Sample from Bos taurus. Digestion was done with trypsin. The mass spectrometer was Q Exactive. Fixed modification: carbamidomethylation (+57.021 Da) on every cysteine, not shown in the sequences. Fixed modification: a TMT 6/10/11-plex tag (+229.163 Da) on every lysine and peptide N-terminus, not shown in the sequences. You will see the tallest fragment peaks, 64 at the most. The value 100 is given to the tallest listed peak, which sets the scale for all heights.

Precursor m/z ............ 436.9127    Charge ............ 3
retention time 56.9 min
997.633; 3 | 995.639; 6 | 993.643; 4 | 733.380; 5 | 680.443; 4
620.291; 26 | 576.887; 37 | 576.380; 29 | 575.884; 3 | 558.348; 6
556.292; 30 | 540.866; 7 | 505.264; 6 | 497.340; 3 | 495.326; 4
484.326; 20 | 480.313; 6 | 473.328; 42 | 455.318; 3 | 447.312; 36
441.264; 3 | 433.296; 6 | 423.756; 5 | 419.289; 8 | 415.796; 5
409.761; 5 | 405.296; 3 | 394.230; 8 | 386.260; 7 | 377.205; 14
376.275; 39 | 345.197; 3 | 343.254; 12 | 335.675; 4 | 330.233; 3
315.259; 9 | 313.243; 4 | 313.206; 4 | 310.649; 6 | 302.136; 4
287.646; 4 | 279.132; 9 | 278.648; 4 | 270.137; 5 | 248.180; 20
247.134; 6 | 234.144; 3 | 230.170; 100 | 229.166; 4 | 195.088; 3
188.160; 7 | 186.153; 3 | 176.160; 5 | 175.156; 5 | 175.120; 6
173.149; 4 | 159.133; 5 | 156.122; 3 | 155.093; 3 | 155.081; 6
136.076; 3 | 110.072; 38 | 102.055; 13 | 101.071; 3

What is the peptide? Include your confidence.
M[Oxidation]QDLEAK (99%)

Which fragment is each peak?
376.275,y1+
447.312,y2+
377.205,b1+
505.264,b2+
620.291,b3+
733.380,b4+
558.348,y3-H2O+
441.264,b2-CH4SO+
556.292,b3-CH4SO+
101.071,Q immonium
102.055,E immonium
230.170,whole tag

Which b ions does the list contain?
b1, b2, b3 and b4.

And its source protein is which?
Serpin A3-3 (SERPINA3-3, Q3ZEJ6), residues 277 to 283 (other genes whose proteins hold it: 8).

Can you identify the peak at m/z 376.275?
At m/z 376.275 the ion is y1+, which denotes the last residue (K), charge 1+.

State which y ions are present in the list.
y1 and y2.